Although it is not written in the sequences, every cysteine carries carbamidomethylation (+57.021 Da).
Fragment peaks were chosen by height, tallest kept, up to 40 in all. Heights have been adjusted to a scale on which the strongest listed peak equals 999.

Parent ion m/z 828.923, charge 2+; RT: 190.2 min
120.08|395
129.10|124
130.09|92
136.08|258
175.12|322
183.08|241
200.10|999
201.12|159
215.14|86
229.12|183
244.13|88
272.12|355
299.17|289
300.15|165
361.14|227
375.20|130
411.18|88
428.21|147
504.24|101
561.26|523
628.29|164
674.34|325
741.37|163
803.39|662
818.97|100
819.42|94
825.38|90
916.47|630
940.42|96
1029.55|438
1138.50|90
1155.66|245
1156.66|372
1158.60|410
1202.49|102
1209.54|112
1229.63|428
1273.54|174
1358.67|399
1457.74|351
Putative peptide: AQVEAELIELGEAER
Reliability: 99%
Modifications: none
Elemental formula: C70H117N19O27
Theoretical neutral mass: 1655.8366 Da
Explained intensity: 70%
Cleavages seen: 12 of 14
Measured neutral mass: 1655.831 Da
Peptide ends: one end was not made by the enzyme
Assignments:
175.12,y1
183.08,b2-NH3
200.10,b2
201.12,int. VE-CO
229.12,int. VE
299.17,b3
300.15,int. VEA
375.20,y3
411.18,b4-NH3
428.21,b4
504.24,y4
561.26,y5
628.29,b6
674.34,y6
741.37,b7
803.39,y7
916.47,y8
1029.55,y9
1158.60,y10
1229.63,y11
1358.67,y12
1457.74,y13

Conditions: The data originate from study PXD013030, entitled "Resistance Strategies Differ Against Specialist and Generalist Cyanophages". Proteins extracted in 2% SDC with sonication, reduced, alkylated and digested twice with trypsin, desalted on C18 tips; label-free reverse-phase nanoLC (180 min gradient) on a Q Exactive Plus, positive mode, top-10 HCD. Protease used: trypsin. Fragmentation mode: HCD.